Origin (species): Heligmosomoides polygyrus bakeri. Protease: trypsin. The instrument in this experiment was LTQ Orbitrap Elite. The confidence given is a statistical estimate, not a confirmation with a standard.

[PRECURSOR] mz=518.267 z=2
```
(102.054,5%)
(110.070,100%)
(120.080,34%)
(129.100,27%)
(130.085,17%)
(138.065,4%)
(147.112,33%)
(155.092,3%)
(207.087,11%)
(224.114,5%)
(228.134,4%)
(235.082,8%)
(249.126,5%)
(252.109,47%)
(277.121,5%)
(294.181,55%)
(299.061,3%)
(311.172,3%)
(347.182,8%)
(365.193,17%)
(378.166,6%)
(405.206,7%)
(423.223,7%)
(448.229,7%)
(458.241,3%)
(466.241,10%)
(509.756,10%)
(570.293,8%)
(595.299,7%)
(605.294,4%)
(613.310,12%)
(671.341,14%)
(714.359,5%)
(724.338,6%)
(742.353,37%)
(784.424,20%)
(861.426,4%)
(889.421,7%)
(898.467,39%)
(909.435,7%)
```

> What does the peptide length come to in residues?
Residue count: 8.

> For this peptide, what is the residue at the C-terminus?
Lysine [K].

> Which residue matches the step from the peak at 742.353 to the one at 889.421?
A residue mass of 147.068, that of phenylalanine (F), matches the observed gap of 147.068.

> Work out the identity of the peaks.
mz,ion
147.112,y1 +K
294.181,y2 +F
423.223,y3 +E
570.293,y4 +F
671.341,y5 +T
784.424,y6 +I
898.467,y7 +N
252.109,b2 +HN
365.193,b3 +I
466.241,b4 +T
613.310,b5 +F
742.353,b6 +E
889.421,b7 +F
130.085,y1-NH3
235.082,b2-NH3
347.182,b3-H2O
448.229,b4-H2O
595.299,b5-H2O
724.338,b6-H2O
224.114,a2
714.359,a6
861.426,a7
509.756,precursor-NH3^2
228.134,NI internal
277.121,FE internal
378.166,TFE internal
102.054,immonium E
110.070,immonium H
120.080,immonium F

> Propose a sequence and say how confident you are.
HNITFEFK, 0.99

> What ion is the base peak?
m/z: 110.070 | Ion: immonium H | Description: the immonium ion of histidine